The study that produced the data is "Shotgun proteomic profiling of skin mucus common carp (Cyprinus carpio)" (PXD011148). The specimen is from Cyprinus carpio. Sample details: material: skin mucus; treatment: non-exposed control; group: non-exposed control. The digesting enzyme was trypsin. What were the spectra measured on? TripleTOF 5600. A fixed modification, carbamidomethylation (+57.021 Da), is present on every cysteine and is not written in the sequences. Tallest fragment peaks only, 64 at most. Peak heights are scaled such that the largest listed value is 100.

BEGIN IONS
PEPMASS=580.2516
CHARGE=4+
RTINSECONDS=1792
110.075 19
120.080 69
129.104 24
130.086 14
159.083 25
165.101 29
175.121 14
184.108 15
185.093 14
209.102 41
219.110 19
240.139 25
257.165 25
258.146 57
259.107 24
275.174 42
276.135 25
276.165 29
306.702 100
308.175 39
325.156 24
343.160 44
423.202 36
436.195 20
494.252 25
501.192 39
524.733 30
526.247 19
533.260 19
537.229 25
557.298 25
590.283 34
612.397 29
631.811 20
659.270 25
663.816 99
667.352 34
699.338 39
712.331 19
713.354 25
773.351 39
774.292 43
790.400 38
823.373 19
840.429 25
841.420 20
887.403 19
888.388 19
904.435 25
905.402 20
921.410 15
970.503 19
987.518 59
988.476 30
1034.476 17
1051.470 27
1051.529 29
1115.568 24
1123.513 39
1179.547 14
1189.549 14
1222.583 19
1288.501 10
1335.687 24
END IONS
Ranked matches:
1) TGPSSNDDM(ox)AFQFNPRM(ox)DQK, probability 99%
Formula: C95H144N28O36S2; Calculated mass: 2316.9739 Da; Precursor mass error: +1.4 ppm; Intensity explained: 46%; Bonds covered: 11 of 19; Order taken from the database: T1-S4, S5-D7, P15-R16, M17-D18, Q19-K20
Ions assigned: imm(F) at 120.08, y1-H2O+ at 129.10, y1-NH3+ at 130.09, y2-NH3+ at 258.15, y2+ at 275.17, b4-H2O+ at 325.16, b4+ at 343.16, internal FQF at 423.20, y8-CH4SO++ at 494.25, internal PSSND at 501.19, y8++ at 526.25, y4+ at 537.23, y9++ at 590.28, b7+ at 659.27, y10++ at 663.82, y11++ at 699.34, y6-NH3+ at 773.35, b8+ at 774.29, y6+ at 790.40, y7-CH4SO+ at 840.43, y7-NH3+ at 887.40, y7+ at 904.44, y8-NH3+ at 1034.48, y9-CH4SO+ at 1115.57, y9+ at 1179.55